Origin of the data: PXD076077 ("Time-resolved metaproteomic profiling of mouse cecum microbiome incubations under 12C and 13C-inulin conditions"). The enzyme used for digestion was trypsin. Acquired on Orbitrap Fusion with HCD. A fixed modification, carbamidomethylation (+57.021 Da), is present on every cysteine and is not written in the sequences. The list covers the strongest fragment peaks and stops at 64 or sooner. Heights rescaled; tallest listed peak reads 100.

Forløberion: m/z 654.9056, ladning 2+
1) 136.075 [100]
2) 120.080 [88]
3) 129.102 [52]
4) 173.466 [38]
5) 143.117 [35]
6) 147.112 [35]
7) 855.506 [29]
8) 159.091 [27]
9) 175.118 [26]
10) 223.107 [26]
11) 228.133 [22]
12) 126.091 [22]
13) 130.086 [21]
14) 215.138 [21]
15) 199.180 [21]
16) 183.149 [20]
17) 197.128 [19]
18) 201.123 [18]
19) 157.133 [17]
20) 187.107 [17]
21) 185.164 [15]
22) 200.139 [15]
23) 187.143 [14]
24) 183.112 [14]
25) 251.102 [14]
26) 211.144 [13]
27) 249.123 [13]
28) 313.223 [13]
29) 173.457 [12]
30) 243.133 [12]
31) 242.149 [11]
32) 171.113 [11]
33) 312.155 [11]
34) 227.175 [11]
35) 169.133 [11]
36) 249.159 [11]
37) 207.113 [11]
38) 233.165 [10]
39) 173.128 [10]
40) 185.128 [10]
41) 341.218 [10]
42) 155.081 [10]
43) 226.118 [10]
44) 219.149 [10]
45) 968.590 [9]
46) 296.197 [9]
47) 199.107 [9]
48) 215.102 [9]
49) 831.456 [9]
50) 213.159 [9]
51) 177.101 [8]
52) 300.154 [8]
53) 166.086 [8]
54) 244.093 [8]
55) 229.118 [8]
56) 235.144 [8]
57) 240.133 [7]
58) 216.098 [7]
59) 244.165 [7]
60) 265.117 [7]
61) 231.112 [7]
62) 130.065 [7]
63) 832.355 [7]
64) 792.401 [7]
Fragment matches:
120.080  immonium F
129.102  y1-H2O
143.117  a2
147.112  y1
855.506  y7
228.133  b3
130.086  y1-NH3
200.139  a3
313.223  a4
171.113  b2
341.218  b4
968.590  y8
Putative peptide: GLGILPLHTIFK - 90%
Elemental formula: C64H105N15O14
Intensity explained: 31%
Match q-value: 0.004